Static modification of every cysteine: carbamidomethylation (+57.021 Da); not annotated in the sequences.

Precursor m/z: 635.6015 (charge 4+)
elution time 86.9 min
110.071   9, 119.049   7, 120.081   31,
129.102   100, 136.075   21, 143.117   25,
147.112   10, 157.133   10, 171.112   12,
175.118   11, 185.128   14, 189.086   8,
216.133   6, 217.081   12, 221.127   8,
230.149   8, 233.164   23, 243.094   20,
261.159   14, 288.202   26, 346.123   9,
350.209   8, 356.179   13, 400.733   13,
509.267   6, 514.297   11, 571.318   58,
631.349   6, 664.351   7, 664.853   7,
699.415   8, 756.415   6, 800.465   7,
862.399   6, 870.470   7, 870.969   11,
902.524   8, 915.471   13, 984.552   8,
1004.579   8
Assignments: 175.118: y1 +R, 288.202: y2 +I, 514.297: y4 +PE, 571.318: y5 +G, 699.415: y6 +K, 350.209: y6^2, 800.465: y7 +T, 400.733: y7^2, 902.524: y17^2, 216.133: b2 +KS, 664.351: b12^2, 756.415: b14^2 +IA, 870.470: b16^2 +LD, 631.349: precursor-17^4, 346.123: int SEE, 136.075: imm. Y, 664.853: b12^2 iso1, 870.969: b16^2 iso1
Peptide call: KSEEVYPGRPLAIALDTKGPEIR (90%)
PTMs: none; Elemental formula: C113H187N31O35; Precursor mass error: -1.5 ppm; Matched intensity: 39%; Cleavages seen: 10 of 22; Precursor neutral mass: 2538.377 Da; Order not fixed by the main ion series: K1-S2, E3-Y6, P7-A12, I13-A14, L15-D16, P20-E21

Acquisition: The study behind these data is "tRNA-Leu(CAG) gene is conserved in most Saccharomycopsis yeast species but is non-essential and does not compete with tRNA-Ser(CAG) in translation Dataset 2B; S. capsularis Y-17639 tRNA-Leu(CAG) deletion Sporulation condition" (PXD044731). The sample comes from Saccharomycopsis capsularis. The sample: strain: NRRL Y-17639; genotype: tRNA-Leu(CAG) deletion; material: cells; treatment: sporulation condition; medium: YM agar; time: 24 days at 25 °C. The enzyme used for digestion was trypsin. How were the spectra acquired? On Q Exactive, using HCD.